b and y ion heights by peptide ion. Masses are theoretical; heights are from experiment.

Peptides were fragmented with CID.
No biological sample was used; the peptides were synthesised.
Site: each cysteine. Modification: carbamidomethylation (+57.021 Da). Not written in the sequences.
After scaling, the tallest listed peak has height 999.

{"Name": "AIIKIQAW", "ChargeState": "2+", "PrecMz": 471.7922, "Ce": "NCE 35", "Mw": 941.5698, "mz": [185.128, 205.097, 276.134, 298.213, 369.747, 379.732, 404.193, 426.307, 436.274, 517.277, 539.392, 645.372, 667.450, 738.487, 758.456], "intensity": [240, 729, 230, 70, 110, 100, 50, 70, 50, 30, 50, 150, 300, 999, 869], "ion": ["b2", "y1", "y2", "b3", "b7++", "y6++", "y3", "b4", "y7++", "y4", "b5", "y5", "b6", "b7", "y6"]}

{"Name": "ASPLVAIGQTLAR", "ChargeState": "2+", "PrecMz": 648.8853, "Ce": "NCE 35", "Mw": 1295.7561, "mz": [246.156, 359.240, 369.213, 460.288, 468.282, 521.324, 539.319, 569.851, 588.346, 645.368, 709.424, 758.452, 829.489, 837.483, 928.557, 938.531, 1041.641, 1051.615, 1122.652], "intensity": [180, 100, 90, 190, 340, 70, 400, 999, 270, 140, 210, 350, 579, 130, 140, 90, 10, 190, 110], "ion": ["y2", "y3", "b4", "y4", "b5", "y10++", "b6", "y11++", "y5", "y6", "b8", "y7", "y8", "b9", "y9", "b10", "y10", "b11", "b12"]}

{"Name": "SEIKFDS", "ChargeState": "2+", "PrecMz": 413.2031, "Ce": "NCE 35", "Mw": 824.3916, "mz": [217.082, 221.077, 303.168, 330.166, 368.145, 369.687, 496.240, 605.329, 609.324, 720.356], "intensity": [589, 10, 10, 80, 30, 20, 170, 20, 999, 140], "ion": ["b2", "y2", "b5++", "b3", "y3", "y6++", "y4", "b5", "y5", "b6"]}

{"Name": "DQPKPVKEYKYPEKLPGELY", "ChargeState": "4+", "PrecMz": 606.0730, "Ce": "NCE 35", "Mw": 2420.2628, "mz": [182.081, 244.093, 295.165, 397.232, 523.282, 534.944, 566.293, 578.282, 586.310, 615.337, 651.684, 665.362, 666.695, 688.864, 691.366, 694.382, 709.709, 726.733, 737.390, 793.457, 801.912, 814.914, 819.461, 922.499, 977.022, 999.538, 1045.556], "intensity": [39, 53, 39, 13, 53, 13, 13, 92, 26, 26, 26, 39, 197, 53, 13, 26, 526, 999, 26, 13, 26, 53, 26, 26, 105, 66, 13], "ion": ["y1", "b2", "y2", "b7++", "y9++", "b13+++", "b5", "y5", "y14+++", "b15+++", "y16+++", "b6", "b17+++", "b11++", "y6", "y17+++", "b18+++", "y18+++", "b12++", "b7", "b13++", "y13++", "y7", "b8", "y16++", "b17++", "y9"]}

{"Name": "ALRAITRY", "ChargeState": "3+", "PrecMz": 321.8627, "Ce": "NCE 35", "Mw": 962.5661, "mz": [182.081, 185.128, 206.637, 220.119, 263.179, 276.661, 312.179, 313.703, 338.182, 341.230, 390.230, 391.753, 412.267, 439.230, 446.772, 525.351], "intensity": [40, 140, 20, 60, 220, 20, 40, 80, 40, 40, 999, 120, 60, 979, 579, 40], "ion": ["y1", "b2", "b4++", "y3++", "b5++", "y4++", "y5++", "b6++", "y2", "b3", "y6++", "b7++", "b4", "y3", "y7++", "b5"]}

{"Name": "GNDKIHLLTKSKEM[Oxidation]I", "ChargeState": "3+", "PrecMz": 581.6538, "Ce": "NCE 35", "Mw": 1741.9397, "mz": [268.641, 279.137, 287.099, 333.172, 376.205, 389.714, 408.180, 415.194, 426.728, 446.256, 483.270, 496.780, 528.278, 536.275, 539.812, 560.827, 604.343, 608.342, 623.307, 665.337, 668.391, 728.931, 732.912, 751.402, 778.421, 786.445, 806.430, 852.450, 891.505, 965.534, 992.552, 1078.618], "intensity": [10, 20, 20, 50, 70, 100, 30, 20, 60, 80, 110, 40, 60, 50, 80, 999, 20, 80, 170, 310, 40, 110, 30, 80, 80, 110, 30, 210, 50, 60, 30, 10], "ion": ["y4++", "y2", "b3", "b6++", "y6++", "b7++", "y3", "b4", "y7++", "b8++", "y8++", "b9++", "b5", "y4", "y9++", "b10++", "b11++", "y10++", "y5", "b6", "b12++", "y12++", "b13++", "y6", "b7", "y13++", "b14++", "y7", "b8", "y8", "b9", "y9"]}

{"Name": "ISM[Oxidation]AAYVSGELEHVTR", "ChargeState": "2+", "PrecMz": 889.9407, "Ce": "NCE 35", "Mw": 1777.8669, "mz": [276.167, 375.235, 419.196, 490.233, 512.294, 514.262, 641.337, 645.328, 653.296, 680.846, 716.365, 752.365, 754.421, 789.883, 802.885, 833.399, 839.397, 883.463, 940.485, 1025.461, 1027.517, 1126.585, 1138.545, 1267.588, 1289.648, 1360.686, 1404.646, 1431.723, 1503.715, 1604.762], "intensity": [30, 40, 20, 50, 230, 10, 160, 10, 80, 40, 60, 120, 180, 110, 40, 80, 50, 30, 410, 60, 999, 589, 40, 50, 480, 130, 50, 70, 100, 40], "ion": ["y2", "y3", "b4", "b5", "y4", "y9++", "y5", "y11++", "b6", "y12++", "y13++", "b7", "y6", "y14++", "b15++", "y15++", "b8", "y7", "y8", "b10", "y9", "y10", "b11", "b12", "y11", "y12", "b13", "y13", "b14", "b15"]}

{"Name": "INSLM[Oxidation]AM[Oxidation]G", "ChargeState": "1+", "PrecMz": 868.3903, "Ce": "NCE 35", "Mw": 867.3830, "mz": [294.112, 315.166, 441.147, 554.231, 575.286, 641.263, 646.323, 755.306, 793.358], "intensity": [50, 20, 500, 200, 310, 519, 470, 90, 999], "ion": ["y3", "b3", "y4", "y5", "b5", "y6", "b6", "y7", "b7"]}

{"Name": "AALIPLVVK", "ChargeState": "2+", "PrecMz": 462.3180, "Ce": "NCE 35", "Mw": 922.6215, "mz": [143.081, 246.181, 256.166, 278.197, 369.250, 391.281, 426.799, 555.386, 668.471, 678.455, 777.523, 781.555], "intensity": [40, 30, 240, 20, 440, 200, 20, 999, 240, 30, 20, 290], "ion": ["b2", "y2", "b3", "y5++", "b4", "y7++", "y8++", "y5", "y6", "b7", "b8", "y7"]}

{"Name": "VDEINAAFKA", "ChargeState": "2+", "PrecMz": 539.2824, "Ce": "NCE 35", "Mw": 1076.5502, "mz": [215.103, 218.150, 311.171, 344.145, 365.218, 432.235, 436.255, 457.229, 489.748, 494.759, 507.293, 571.272, 621.336, 642.309, 713.346, 734.420, 860.415, 863.462, 978.489, 988.510], "intensity": [352, 281, 14, 324, 281, 127, 338, 281, 56, 999, 324, 155, 929, 366, 253, 492, 985, 872, 253, 56], "ion": ["b2", "y2", "y6++", "b3", "y3", "y8++", "y4", "b4", "y9++", "b9++", "y5", "b5", "y6", "b6", "b7", "y7", "b8", "y8", "y9", "b9"]}

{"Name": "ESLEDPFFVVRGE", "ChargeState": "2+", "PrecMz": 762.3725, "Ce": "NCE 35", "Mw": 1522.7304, "mz": [330.166, 353.698, 361.183, 427.232, 459.209, 460.251, 559.320, 574.235, 597.793, 654.335, 660.335, 671.288, 688.846, 697.851, 706.388, 818.357, 853.457, 950.509, 965.425, 1064.494, 1065.536, 1163.562, 1194.579, 1319.663, 1376.684], "intensity": [170, 10, 839, 30, 180, 999, 500, 100, 30, 70, 130, 200, 310, 350, 509, 280, 70, 430, 420, 729, 709, 999, 70, 240, 30], "ion": ["b3", "y6++", "y3", "y7++", "b4", "y4", "y5", "b5", "y10++", "y11++", "b11++", "b6", "b12++", "y12++", "y6", "b7", "y7", "y8", "b8", "b9", "y9", "b10", "y10", "b11", "b12"]}

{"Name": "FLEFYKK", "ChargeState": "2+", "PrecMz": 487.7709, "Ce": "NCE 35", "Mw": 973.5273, "mz": [147.113, 261.160, 275.208, 357.695, 390.202, 414.718, 438.271, 537.271, 585.340, 700.334, 714.382, 827.466, 828.429], "intensity": [20, 210, 20, 20, 60, 80, 60, 20, 230, 60, 999, 110, 50], "ion": ["y1", "b2", "y2", "y5++", "b3", "b6++", "y3", "b4", "y4", "b5", "y5", "y6", "b6"]}

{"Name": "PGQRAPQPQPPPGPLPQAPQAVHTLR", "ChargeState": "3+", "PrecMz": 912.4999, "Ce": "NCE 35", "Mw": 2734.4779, "mz": [480.754, 510.278, 526.310, 529.281, 609.341, 654.844, 696.415, 735.390, 759.912, 791.447, 839.973, 872.468, 888.499, 921.526, 960.501, 992.564, 1001.055, 1057.554, 1105.595, 1113.611, 1149.129, 1174.125, 1217.675, 1281.190, 1308.681, 1427.812, 1518.818, 1581.886, 1678.939], "intensity": [20, 10, 20, 30, 50, 20, 10, 80, 100, 50, 80, 20, 999, 70, 450, 30, 50, 30, 30, 30, 10, 20, 120, 20, 10, 20, 40, 20, 20], "ion": ["b9++", "b5", "y4", "b10++", "y11++", "b13++", "y6", "b7", "b15++", "y15++", "y16++", "b17++", "y17++", "y8", "b9", "y9", "y19++", "b10", "b22++", "y21++", "y22++", "b23++", "y11", "b25++", "b13", "y13", "b15", "y15", "y16"]}

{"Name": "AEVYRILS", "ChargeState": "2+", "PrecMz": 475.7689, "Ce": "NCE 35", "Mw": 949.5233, "mz": [201.087, 219.134, 300.155, 332.218, 366.706, 375.729, 423.248, 440.250, 463.219, 488.319, 619.320, 651.382, 732.404, 750.451, 845.488], "intensity": [310, 60, 120, 20, 140, 170, 999, 40, 30, 70, 50, 330, 220, 490, 210], "ion": ["b2", "y2", "b3", "y3", "b6++", "y6++", "b7++", "y7++", "b4", "y4", "b5", "y5", "b6", "y6", "b7"]}